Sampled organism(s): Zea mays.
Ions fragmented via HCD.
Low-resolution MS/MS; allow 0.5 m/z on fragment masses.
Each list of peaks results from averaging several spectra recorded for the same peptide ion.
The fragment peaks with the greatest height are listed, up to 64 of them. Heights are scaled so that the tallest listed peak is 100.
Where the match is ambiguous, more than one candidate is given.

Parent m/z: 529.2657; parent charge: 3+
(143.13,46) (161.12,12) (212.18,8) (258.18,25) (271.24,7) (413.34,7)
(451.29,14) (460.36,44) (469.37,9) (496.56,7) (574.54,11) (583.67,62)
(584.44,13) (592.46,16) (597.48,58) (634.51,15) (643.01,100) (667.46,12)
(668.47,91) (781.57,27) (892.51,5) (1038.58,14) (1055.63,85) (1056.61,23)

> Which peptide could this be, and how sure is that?
MGITQC(cam)NIAHALEK
Estimated probability: 99%
Lower-ranked matches: nothing close

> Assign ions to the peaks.
460.36: y4 | 597.48: y5 | 668.47: y6 | 781.57: y7 | 1055.63: y9 | 592.46: y10++ | 643.01: y11++ | 258.18: y2-H2O | 1038.58: y9-NH3 | 161.12: a2 | 1056.61: y9 isotope

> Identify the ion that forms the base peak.
It is y11++ at m/z 643.01: the last 11 residues (TQCNIAHALEK), charge 2+.

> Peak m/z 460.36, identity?
m/z 460.36 is due to y4, that is, the last 4 residues (ALEK), charge 1+.

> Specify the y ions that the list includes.
y4, y5, y6, y7, y9, y10 and y11.